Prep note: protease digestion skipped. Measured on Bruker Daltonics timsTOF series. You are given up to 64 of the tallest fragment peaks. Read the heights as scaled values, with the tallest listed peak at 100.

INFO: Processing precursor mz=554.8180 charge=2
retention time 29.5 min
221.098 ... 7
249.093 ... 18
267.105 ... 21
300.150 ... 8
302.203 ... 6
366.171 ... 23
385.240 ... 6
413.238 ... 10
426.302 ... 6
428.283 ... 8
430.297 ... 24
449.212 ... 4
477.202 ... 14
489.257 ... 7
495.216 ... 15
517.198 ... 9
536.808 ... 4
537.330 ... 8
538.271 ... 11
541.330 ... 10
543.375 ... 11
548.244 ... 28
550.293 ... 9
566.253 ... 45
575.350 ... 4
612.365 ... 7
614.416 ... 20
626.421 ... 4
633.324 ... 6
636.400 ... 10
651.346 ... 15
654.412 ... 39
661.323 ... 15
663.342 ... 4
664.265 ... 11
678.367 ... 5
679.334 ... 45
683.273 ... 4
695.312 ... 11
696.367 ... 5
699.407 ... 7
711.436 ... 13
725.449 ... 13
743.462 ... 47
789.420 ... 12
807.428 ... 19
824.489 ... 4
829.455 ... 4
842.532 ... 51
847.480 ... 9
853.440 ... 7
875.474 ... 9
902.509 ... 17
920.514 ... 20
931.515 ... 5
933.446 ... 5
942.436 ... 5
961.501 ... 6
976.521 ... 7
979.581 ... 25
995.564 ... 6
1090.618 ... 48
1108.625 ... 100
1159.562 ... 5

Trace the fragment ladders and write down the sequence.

Neutral precursor mass: 1107.621 Da, from m/z 554.8180 at charge 2+.

Starting from water plus a proton (19.018), the y series reads from the C-terminus:
y ion 302.203: +283.185 = a gap of unknown composition
y ion 430.297: +128.094 = K
y ion 543.375: +113.078 = L/I
y ion 614.416: +71.041 = A
y ion 743.462: +129.046 = E
y ion 842.532: +99.070 = V
y ion 979.581: +137.049 = H
Last y -> MH+ (whole peptide): 129.05 = E

b ions, from the N-terminus, starting at a proton (1.007):
b2 267.105: +266.098 = possibly E + H (order not shown)
b3 366.171: +99.066 = V
b4 495.216: +129.045 = E
b5 566.253: +71.037 = A
b6 679.334: +113.081 = L/I
b7 807.428: +128.094 = K
b8 920.514: +113.086 = L/I
From the last b ion to the whole peptide (MH+, less water): 170.10 = possibly A + V, or G + L/I (order not shown)

Reading, N- to C-terminus: EHVEALKL[170.10] (unresolved stretches are given as masses). Mass does not tell L from I, so L stands for either.

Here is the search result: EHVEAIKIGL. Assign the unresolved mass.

GL weighs 170.106, for the gap of 170.10.
Calculated mass 1107.629 Da; observed 1107.621 Da.

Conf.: 99%
Peaks accounted for:
m/z 302.203: y3
m/z 430.297: y4
m/z 543.375: y5
m/z 614.416: y6
m/z 743.462: y7
m/z 842.532: y8
m/z 979.581: y9
m/z 267.105: b2
m/z 366.171: b3
m/z 495.216: b4
m/z 566.253: b5
m/z 679.334: b6
m/z 807.428: b7
m/z 920.514: b8
m/z 489.257: b9^2
m/z 725.449: y7-H2O
m/z 249.093: b2-H2O
m/z 477.202: b4-H2O
m/z 548.244: b5-H2O
m/z 661.323: b6-H2O
m/z 789.420: b7-H2O
m/z 902.509: b8-H2O
m/z 651.346: a6
m/z 1108.625: prec
m/z 300.150: VEA internal
m/z 413.238: VEAI internal
m/z 426.302: AIKI internal